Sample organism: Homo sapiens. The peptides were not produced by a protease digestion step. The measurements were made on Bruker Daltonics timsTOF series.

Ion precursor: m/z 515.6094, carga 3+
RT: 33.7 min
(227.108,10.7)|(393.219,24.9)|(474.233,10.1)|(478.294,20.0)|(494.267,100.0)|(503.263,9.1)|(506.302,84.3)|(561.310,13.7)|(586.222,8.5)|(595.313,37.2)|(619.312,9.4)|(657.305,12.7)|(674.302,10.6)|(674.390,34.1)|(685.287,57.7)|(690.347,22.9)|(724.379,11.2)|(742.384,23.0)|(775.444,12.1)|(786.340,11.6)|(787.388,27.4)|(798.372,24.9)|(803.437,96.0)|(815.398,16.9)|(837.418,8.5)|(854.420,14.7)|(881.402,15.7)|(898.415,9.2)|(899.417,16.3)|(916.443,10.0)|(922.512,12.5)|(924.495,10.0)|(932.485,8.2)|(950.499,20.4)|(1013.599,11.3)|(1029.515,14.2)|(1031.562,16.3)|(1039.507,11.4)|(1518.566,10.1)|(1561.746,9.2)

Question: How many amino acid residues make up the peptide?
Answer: The peptide is 15 residues long.

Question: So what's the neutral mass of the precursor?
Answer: It comes to 1543.806 Da, via (m/z − 1.00728) × 3.

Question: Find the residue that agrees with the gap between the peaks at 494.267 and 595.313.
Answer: Between the peaks lies a gap of 101.046, matching threonine (T), for which the residue mass is 101.048.

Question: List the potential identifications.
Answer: {"LAAHLPAEFTPAVHA": 0.99}

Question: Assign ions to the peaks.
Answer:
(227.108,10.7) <y_2>|(393.219,24.9) <b_4>|(474.233,10.1) <none>|(478.294,20.0) <none>|(494.267,100.0) <y_5>|(503.263,9.1) <none>|(506.302,84.3) <b_5>|(561.310,13.7) <none>|(586.222,8.5) <none>|(595.313,37.2) <y_6>|(619.312,9.4) <none>|(657.305,12.7) <none>|(674.302,10.6) <none>|(674.390,34.1) <b_7>|(685.287,57.7) <none>|(690.347,22.9) <none>|(724.379,11.2) <none>|(742.384,23.0) <y_7>|(775.444,12.1) <a_8>|(786.340,11.6) <none>|(787.388,27.4) <none>|(798.372,24.9) <none>|(803.437,96.0) <b_8>|(815.398,16.9) <none>|(837.418,8.5) <none>|(854.420,14.7) <none>|(881.402,15.7) <none>|(898.415,9.2) <none>|(899.417,16.3) <none>|(916.443,10.0) <none>|(922.512,12.5) <a_9>|(924.495,10.0) <none>|(932.485,8.2) <b_9-H2O>|(950.499,20.4) <b_9>|(1013.599,11.3) <none>|(1029.515,14.2) <none>|(1031.562,16.3) <none>|(1039.507,11.4) <y_10>|(1518.566,10.1) <none>|(1561.746,9.2) <none>
Probably co-isolated: FHEGDVITL, charge 2, m/z 515.76; its peaks: b_5 (586.222), b_6 (685.287), b_7 (798.372), b_8 (899.417)